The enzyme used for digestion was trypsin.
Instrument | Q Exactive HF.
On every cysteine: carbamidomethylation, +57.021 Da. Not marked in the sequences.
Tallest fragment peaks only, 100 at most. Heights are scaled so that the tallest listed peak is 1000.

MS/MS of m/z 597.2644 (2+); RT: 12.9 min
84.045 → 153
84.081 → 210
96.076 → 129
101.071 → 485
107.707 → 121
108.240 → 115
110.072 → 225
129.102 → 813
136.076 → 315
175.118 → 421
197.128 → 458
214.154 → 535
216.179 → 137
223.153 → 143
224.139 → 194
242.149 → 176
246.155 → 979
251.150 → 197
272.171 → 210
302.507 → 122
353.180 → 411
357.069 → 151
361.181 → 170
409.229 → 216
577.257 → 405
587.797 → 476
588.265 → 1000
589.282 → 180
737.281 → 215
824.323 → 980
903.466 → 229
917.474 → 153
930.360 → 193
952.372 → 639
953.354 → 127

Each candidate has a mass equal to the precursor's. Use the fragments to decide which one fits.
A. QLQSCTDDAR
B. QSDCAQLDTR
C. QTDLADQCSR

Final answer: A, QLQSCTDDAR. b and y ions with a match: 8 for A, 1 for B and 1 for C.

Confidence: near certain, 99%
Labelled peaks: 84.045: imm(Q-NH3); 101.071: a1; 175.118: y1; 214.154: a2; 224.139: b2-H2O; 242.149: b2; 246.155: y2; 353.180: b3-NH3; 361.181: y3; 577.257: y5; 588.265: p-H2O^2; 737.281: y6; 824.323: y7; 930.360: b8-H2O; 952.372: y8